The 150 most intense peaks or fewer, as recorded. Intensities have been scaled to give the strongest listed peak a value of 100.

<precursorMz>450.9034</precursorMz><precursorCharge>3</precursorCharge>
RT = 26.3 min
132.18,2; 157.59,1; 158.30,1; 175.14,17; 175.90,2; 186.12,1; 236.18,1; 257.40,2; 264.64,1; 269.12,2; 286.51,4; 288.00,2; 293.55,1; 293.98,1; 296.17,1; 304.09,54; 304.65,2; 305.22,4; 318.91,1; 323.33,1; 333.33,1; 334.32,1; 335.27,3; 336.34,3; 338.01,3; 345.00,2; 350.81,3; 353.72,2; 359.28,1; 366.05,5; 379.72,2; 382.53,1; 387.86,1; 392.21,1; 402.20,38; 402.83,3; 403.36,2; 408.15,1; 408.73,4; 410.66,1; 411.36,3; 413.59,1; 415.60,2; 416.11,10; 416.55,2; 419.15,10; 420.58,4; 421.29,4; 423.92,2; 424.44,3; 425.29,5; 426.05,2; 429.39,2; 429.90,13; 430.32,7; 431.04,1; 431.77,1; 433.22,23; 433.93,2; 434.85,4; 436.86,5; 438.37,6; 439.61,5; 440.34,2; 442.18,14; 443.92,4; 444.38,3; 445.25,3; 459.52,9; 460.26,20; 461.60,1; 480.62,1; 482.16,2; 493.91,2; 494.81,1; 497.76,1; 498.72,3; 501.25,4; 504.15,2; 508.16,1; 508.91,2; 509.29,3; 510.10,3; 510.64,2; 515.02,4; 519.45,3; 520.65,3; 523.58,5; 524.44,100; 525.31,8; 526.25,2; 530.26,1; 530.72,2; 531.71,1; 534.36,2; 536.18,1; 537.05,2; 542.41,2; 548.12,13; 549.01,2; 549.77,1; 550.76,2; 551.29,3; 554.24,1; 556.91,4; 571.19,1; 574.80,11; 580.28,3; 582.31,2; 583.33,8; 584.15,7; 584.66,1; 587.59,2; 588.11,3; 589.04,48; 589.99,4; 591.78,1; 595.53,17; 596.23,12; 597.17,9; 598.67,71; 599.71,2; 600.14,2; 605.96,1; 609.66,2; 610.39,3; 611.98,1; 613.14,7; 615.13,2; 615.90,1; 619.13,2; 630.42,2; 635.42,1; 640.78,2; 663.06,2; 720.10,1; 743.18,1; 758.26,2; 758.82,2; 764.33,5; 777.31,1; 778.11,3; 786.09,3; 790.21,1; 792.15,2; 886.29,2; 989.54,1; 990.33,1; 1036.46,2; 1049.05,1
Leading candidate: [TMTpro]-RLGGDDEER
Conf.: firm, 99%
Modifications: a TMTpro tag on the N-terminus; Calculated monoisotopic mass: 1349.6860 Da; Mass error: +1.8 ppm; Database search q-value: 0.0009; Protein match: Eukaryotic translation initiation factor 3 subunit A (Eif3a, P23116); Protein positions: 938-946; Measured neutral mass: 1349.688 Da; Stretches of unproven order: R1-D5
Annotated peaks:
| m/z | ion |
|---|---|
| 175.14 | y1 |
| 304.09 | y2 |
| 433.22 | y3 |
| 548.12 | y4 |
| 402.20 | b5²⁺ |
| 459.52 | b6²⁺ |
| 524.44 | b7²⁺ |
| 589.04 | b8²⁺ |
| 416.11 | y3-NH3 |
| 549.01 | y4 isotope |

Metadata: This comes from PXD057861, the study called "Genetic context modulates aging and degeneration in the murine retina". Sample species: Mus musculus. Recorded for this sample: material: retina; mixed conditions: nine mouse strains at 4, 12 and 18 months, both sexes, plus pooled carrier channel. Digestion was done with trypsin. The peptide ions were fragmented by CID; the mass spectrometer was Orbitrap Eclipse. Low-resolution MS/MS; allow 0.5 m/z on fragment masses.